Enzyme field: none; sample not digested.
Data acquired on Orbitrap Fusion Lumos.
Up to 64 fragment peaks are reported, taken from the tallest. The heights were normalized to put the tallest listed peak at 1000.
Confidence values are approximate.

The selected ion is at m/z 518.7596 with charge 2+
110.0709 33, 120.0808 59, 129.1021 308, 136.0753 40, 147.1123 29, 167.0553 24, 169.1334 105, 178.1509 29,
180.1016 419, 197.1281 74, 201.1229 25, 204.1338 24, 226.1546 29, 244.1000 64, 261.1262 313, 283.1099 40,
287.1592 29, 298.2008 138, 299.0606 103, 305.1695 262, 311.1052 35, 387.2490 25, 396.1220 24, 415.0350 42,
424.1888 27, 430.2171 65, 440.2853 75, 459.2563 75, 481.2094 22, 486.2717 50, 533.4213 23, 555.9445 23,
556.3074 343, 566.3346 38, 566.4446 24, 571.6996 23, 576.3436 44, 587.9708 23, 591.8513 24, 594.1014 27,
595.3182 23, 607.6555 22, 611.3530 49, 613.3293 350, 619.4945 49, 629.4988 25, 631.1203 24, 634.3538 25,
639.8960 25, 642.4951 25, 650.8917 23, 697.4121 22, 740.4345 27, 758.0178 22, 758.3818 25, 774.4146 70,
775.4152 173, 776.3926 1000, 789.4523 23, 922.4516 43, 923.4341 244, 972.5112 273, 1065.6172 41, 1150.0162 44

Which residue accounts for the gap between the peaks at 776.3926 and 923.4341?
The gap equals 147.0415 and corresponds to methionine (M) with oxidation, which has a residue mass of 147.0354.

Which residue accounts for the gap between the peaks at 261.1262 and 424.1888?
Peak-to-peak difference 163.0626; matches tyrosine (Y), residue mass 163.0633.

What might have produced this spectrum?
LM(+15.99)YGPPGTGK (99%)

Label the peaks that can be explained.
y1-H2O (129.1021); imm Y (136.0753); y1 (147.1123); b2-CH4SO (197.1281); y2 (204.1338); b2 (261.1262); internal M(+15.99)Y-CO (283.1099); internal M(+15.99)Y (311.1052); b3 (424.1888); y5 (459.2563); b4 (481.2094); y6 (556.3074); y7-H2O (595.3182); y7 (613.3293); y8-H2O (758.3818); y8 (776.3926); y9 (923.4341)

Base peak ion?
m/z 776.3926: y8, the last 8 residues (YGPPGTGK), charge 1+.

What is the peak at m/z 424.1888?
At m/z 424.1888: b3, corresponding to the first 3 residues (LMY), charge 1+.

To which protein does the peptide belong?
ATPase family AAA domain-containing protein 3A (ATAD3A, Q9NVI7), residues 349 to 358; it is shared, with other genes numbering 1.